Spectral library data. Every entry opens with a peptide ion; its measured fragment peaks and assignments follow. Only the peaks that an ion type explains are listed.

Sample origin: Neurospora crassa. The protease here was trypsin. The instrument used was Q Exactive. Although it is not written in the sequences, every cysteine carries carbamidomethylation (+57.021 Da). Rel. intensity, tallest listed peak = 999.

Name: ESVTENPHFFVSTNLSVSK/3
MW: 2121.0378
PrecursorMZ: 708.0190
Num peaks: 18
102.056 379 a1
110.072 620 immonium H
120.081 999 immonium F
129.103 632 y1-H2O
130.087 326 y1-NH3
147.113 586 y1
189.087 412 a2
199.072 712 b2-H2O
217.082 322 b2
234.146 818 y2
399.187 401 b4-H2O
420.246 433 y4
432.202 241 int. HFF
683.366 322 y12(2+)
835.451 451 y8
934.526 282 y9
1081.597 463 y10
1228.662 489 y11
Est. probability: 99%

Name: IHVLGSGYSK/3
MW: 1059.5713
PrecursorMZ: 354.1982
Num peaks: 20
110.072 322 immonium H
129.103 587 y1-H2O
130.087 217 y1-NH3
136.076 999 immonium Y
147.113 310 y1
199.108 70 y3(2+)
209.141 126 int. HV-CO
216.135 97 y2-H2O
223.156 60 a2
234.145 368 y2
237.135 107 int. HV
251.151 540 b2
332.207 63 b3-H2O
350.220 333 b3
397.209 115 y3
407.240 25 int. HVLG
454.230 142 y4
541.262 37 y5
580.275 41 y6-H2O
598.280 45 y6
Est. probability: 99%

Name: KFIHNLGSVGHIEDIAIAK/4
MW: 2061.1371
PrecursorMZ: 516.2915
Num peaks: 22
102.056 61 immonium E
110.072 999 immonium H
120.081 570 immonium F
129.103 828 y1-H2O
130.086 308 y1-NH3
147.113 370 y1
200.140 154 y2-H2O
218.151 355 y2
300.157 59 int. DIA
312.169 215 b5-NH3(2+)
320.684 67 b5(2+)
331.234 64 y3
358.159 46 int. IED
389.257 57 b3
398.217 65 int. FIH
402.273 80 y4
429.197 159 int. EDIA
526.314 84 b4
759.420 69 y7
765.893 52 b14-NH3(2+)
774.395 84 b14(2+)
872.507 67 y8
Est. probability: 99%

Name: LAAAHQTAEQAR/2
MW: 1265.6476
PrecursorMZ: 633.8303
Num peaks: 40
101.071 28 immonium Q
110.072 708 immonium H
112.087 26 immonium R-NH3
157.134 254 a2
158.093 35 y1-NH3
175.119 224 y1
181.108 66 int. AH-CO
185.129 488 b2
209.104 285 int. AH
246.157 76 y2
256.166 425 b3
266.126 167 int. HQ
280.141 107 int. AAH
337.161 28 int. AHQ
351.178 90 int. AAAH
374.215 205 y3
408.197 33 int. AAHQ
430.194 27 int. QTAE
436.269 200 a5
461.727 83 y8-H2O(2+)
464.262 158 b5
470.735 517 y8(2+)
497.741 68 y9-NH3(2+)
503.261 135 y4
506.250 91 y9(2+)
533.258 30 y10-NH3(2+)
541.771 101 y10(2+)
574.296 270 y5
575.289 26 b6-NH3
577.288 125 y11(2+)
592.320 85 b6
625.315 38 precursor-NH3(2+)
657.332 31 y6-H2O
675.344 870 y6
785.391 145 y7-H2O
786.380 222 y7-NH3
803.403 999 y7
923.431 34 y8-NH3
940.461 518 y8
1011.496 167 y9
Est. probability: 99%

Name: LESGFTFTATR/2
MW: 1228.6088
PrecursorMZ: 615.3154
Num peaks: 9
102.056 324 immonium E
120.081 898 immonium F
175.119 582 y1
215.140 999 a2
243.133 469 b2
595.318 232 y5
696.371 503 y6
900.467 284 y8
987.492 795 y9
Est. probability: 90%

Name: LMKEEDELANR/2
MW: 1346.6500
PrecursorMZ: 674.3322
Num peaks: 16
112.087 96 immonium R-NH3
158.093 226 y1-NH3
175.119 999 y1
217.138 349 a2
360.200 152 y3
473.284 194 y4
502.272 91 b4
543.758 121 y9-NH3(2+)
552.272 320 y9(2+)
602.327 476 y5
717.352 331 y6
828.392 80 y7-H2O
846.399 560 y7
957.424 183 y8-H2O
975.440 933 y8
1103.537 299 y9
Est. probability: 99%